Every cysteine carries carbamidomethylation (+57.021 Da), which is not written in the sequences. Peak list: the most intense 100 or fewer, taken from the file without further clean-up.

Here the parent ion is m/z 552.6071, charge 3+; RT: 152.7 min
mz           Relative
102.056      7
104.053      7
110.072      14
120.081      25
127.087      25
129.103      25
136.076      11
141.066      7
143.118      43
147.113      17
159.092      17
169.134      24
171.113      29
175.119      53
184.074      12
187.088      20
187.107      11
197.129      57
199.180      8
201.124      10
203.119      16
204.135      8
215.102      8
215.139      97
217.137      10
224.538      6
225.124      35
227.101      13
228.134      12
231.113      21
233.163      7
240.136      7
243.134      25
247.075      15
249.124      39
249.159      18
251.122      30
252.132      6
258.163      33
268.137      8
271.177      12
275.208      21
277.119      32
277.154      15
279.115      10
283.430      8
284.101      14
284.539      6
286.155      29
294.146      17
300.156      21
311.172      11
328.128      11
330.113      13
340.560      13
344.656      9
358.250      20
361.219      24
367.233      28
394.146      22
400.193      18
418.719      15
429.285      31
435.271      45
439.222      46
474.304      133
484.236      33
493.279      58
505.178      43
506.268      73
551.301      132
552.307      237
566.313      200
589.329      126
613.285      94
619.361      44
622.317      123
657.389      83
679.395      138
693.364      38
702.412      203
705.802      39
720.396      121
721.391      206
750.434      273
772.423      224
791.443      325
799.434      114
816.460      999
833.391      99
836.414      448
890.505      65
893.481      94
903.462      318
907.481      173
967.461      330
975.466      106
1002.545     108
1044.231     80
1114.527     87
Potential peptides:
1. ELGLEFMDVEAM(+15.99)KK (99%)
Modified residues: oxidation on M12 | Monoisotopic mass: 1654.7946 Da | Mass error: +2.9 ppm | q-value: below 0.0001 | Protein match: Ribosomal protein (BN1205_030320, B9PZT4) | Location: 78-91 | Protein's organism: Toxoplasma gondii | Order taken from the database: E1-L2, L4-E5, A11-M12
Explained peaks: a1 at 102.056, imm M at 104.053, imm F at 120.081, y1-H2O at 129.103, y1 at 147.113, a2 at 215.139, b2-H2O at 225.124, b2 at 243.134, y2 at 275.208, b3 at 300.156, FMD internal at 394.146, y4-CH4SO at 429.285, y8++ at 484.236, y4 at 493.279, y10-H2O++ at 613.285, y5 at 622.317, y6-CH4SO at 657.389, y6 at 721.391, y7-CH4SO at 772.423, y7 at 836.414, y8-CH4SO at 903.462, y8 at 967.461, y9 at 1114.527
Likely co-fragmented peptide: VWNLDLSVR/2 at m/z 551.31, with y1 at 175.119, b2 at 286.155, y3 at 361.219, y4 at 474.304, y5 at 589.329, y6 at 702.412, y7 at 816.460

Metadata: The study's record names Homo sapiens and Toxoplasma gondii RH. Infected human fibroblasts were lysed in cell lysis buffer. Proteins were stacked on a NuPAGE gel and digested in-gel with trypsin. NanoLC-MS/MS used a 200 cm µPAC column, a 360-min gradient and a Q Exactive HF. Experimental condition: strain: RH AP2XII-1 mAID / AP2XI-2 mAID; material: infected human foreskin fibroblast cells; genotype: AP2XII-1 and AP2XI-2 conditional double knockdown (auxin-inducible degron); treatment: indole-3-acetic acid (AP2 depletion); time: 48 h; medium: DMEM with 10% fetal bovine serum. For digestion, trypsin was used. Data acquired on Q Exactive HF.